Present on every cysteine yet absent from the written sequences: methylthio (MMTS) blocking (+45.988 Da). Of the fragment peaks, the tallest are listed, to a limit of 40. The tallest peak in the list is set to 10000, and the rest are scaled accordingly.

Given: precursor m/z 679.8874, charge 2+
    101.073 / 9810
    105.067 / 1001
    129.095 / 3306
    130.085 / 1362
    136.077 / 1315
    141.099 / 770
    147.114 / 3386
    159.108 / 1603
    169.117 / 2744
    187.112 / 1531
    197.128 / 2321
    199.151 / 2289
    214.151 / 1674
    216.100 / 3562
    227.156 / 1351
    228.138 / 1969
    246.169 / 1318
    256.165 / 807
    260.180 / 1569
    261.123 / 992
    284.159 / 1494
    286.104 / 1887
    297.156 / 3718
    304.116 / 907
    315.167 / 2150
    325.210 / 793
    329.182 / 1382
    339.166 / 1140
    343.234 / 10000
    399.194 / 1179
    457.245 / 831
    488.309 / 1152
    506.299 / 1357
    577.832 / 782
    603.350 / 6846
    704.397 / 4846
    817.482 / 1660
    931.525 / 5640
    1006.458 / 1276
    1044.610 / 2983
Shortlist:
#1 VSQINITPYPVK 99%
Theoretical neutral mass: 1357.7606 Da | Mass error: -0.2 ppm | Backbone bonds with an ion: 8 of 11 | From protein: ML domain protein (M1BX50) | Protein positions: 41-52 | Order not shown by the fragments: V1-Q3, P10-V11
Identified fragments:
147.114 → y1
343.234 → y3
506.299 → y4
603.350 → y5
704.397 → y6
817.482 → y7
931.525 → y8
1044.610 → y9
315.167 → b3
130.085 → y1-NH3
577.832 → y10-H2O^2+
297.156 → b3-H2O
197.128 → int PV
216.100 → int SQ
261.123 → int PY
329.182 → int SQI
457.245 → int PYPV
101.073 → imm(Q)
136.077 → imm(Y)

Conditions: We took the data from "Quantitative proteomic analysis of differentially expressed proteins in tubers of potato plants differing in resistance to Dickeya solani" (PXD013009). Species sampled: Solanum tuberosum. Lyophilized tuber tissue solubilized in ammonium bicarbonate/SDS, acetone precipitated, Lys-C and trypsin digested; nanoACQUITY BEH C18 nano-LC (5-35% acetonitrile, 180 min) coupled to Q Exactive, data-dependent MS/MS. Recorded for this sample: material: tuber tissue. Proteins were digested with trypsin. Mass spectrometer: Q Exactive.